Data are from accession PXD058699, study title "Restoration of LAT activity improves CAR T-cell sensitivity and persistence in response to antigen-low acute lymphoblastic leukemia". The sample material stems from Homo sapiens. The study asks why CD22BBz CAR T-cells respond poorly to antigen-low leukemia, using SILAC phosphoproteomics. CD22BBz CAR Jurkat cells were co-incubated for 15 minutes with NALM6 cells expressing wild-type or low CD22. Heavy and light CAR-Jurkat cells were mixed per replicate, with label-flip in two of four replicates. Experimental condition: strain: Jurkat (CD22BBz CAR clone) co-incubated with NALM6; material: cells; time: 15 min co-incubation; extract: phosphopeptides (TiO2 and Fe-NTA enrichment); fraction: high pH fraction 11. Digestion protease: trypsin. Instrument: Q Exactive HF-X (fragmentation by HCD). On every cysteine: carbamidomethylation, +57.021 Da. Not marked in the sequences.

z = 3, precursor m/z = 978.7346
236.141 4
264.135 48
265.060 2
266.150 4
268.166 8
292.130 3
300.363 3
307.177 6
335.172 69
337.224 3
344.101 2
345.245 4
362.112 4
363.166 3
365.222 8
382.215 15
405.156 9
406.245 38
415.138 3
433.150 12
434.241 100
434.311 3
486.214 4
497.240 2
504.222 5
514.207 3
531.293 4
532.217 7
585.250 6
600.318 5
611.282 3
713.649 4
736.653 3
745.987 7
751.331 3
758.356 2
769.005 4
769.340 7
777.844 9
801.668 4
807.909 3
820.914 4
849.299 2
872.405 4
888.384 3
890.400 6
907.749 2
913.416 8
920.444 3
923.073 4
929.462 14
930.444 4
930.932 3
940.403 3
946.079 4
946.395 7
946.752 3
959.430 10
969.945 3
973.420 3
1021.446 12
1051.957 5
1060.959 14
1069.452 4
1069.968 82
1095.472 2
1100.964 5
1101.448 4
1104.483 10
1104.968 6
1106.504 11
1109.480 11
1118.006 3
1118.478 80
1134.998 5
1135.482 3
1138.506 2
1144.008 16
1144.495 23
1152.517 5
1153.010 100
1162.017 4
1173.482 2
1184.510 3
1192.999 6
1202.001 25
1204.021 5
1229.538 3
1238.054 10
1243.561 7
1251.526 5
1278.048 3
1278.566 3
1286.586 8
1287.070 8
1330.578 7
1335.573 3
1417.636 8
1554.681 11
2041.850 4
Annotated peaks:
ion	m/z
y2	268.166
y3	382.215
y4	497.240
y5	611.282
y6	758.356
y7	872.405
y8	959.430
y9	1106.504
y10	1243.561
y11	1330.578
y12	1417.636
y13	1554.681
y13++	777.844
y18	2041.850
y18++	1021.446
y19++	1069.968
y21++	1202.001
y22++	1251.526
y24++	1335.573
y25+++	923.073
b2	265.060
b3	362.112
b4	433.150
b5	532.217
y13-NH3++	769.340
y19-H2O++	1060.959
y20-H3PO4++	1104.483
y21-H3PO4++	1153.010
y21-H2O++	1192.999
y23-H3PO4++	1238.054
y23-H2O++	1278.048
y24-H3PO4++	1286.586
b3-H3PO4	264.135
b3-H2O	344.101
b4-H3PO4	335.172
b4-H2O	415.138
b5-H3PO4	434.241
b5-H2O	514.207
b6-H3PO4	531.293
a4	405.156
a5	504.222
precursor-H3PO4+++	946.079
int(PPA)	266.150
int(PPAV)	365.222
int(HFSN)	486.214
int(PPSSTD)	585.250
Matches:
#1 S[Phospho]PPAVPS[Phospho]PPSSTDHSSHFSNFNDNSR[Label:13C(6)] (confidence 0.98)
Modifications: phosphorylation on S1, phosphorylation on S7 and a heavy SILAC label on R26
Backbone bonds with an ion: 19 of 25
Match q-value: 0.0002
From protein: Probable helicase with zinc finger domain (HELZ, P42694)
Protein positions: 1614-1639
Protein's organism: Homo sapiens
Observed mass: 2933.182 Da
Order not fixed by the main ion series: P6-S7, P9-D13, S25-R26